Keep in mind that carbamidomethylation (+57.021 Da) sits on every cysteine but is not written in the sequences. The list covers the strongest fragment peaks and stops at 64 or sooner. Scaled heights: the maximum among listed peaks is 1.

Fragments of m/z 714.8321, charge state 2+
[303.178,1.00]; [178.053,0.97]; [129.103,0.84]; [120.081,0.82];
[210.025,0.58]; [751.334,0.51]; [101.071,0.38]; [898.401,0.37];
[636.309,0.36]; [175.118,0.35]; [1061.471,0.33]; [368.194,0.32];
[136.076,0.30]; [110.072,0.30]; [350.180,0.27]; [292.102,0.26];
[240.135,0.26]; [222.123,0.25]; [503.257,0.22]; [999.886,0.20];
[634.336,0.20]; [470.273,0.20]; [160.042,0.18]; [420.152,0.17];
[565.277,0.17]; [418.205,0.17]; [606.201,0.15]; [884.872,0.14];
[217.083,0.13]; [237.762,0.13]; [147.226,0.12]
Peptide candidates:
#1 [Gln->pyro-Glu]-QKQYFDAFDQR | confident, 99%
PTMs: cyclisation to pyroglutamate on the N-terminus; Chemical formula: C65H89N17O20; Theoretical neutral mass: 1427.6470 Da; Error: +1.9 ppm; Matched intensity: 55%; Cleavages seen: 9 of 10; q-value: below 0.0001; Protein match: Trichohyalin (LtaPh_2210000, A0A640KG94); Position in protein: 49-59; Precursor neutral mass: 1427.650 Da; Order taken from the database: Q1-K2
Marked peaks: 175.118 y1, 303.178 y2, 418.205 y3, 565.277 y4, 636.309 y5, 751.334 y6, 898.401 y7, 1061.471 y8, 240.135 b2, 368.194 b3, 222.123 b2-H2O, 350.180 b3-H2O, 101.071 imm(Q), 120.081 imm(F), 136.076 imm(Y)

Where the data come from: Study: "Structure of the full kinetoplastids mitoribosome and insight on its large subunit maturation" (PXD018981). Species in the dataset: Leishmania tarentolae and Trypanosoma cruzi cruzi. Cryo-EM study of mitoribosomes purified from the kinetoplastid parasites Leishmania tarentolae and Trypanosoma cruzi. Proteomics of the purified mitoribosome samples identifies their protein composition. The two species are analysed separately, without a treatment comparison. The peptides come from proteins digested with trypsin. Instrument: Q Exactive, HCD.